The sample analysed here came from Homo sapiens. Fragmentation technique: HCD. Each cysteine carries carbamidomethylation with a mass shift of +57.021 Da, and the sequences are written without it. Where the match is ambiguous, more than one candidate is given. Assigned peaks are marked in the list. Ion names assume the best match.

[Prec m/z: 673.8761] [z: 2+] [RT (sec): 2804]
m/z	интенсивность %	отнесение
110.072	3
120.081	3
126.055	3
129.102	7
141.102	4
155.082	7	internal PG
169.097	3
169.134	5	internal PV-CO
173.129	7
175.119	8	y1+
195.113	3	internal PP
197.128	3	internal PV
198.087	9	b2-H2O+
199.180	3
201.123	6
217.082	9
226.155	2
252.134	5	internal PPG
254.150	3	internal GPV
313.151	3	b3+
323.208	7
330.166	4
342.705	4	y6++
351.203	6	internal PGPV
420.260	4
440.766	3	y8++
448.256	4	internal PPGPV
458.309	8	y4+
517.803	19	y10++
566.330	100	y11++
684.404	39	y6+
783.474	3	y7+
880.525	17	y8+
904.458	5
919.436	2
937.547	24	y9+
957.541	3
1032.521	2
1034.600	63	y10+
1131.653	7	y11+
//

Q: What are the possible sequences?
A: SQPPGPVPEGLIR (confidence 99%)

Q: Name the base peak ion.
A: For m/z 566.330, the assignment is y11++: the last 11 residues (PPGPVPEGLIR), charge 2+.

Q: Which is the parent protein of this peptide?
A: Glutathione S-transferase omega-2 (GSTO2, Q9H4Y5), residues 13 to 25.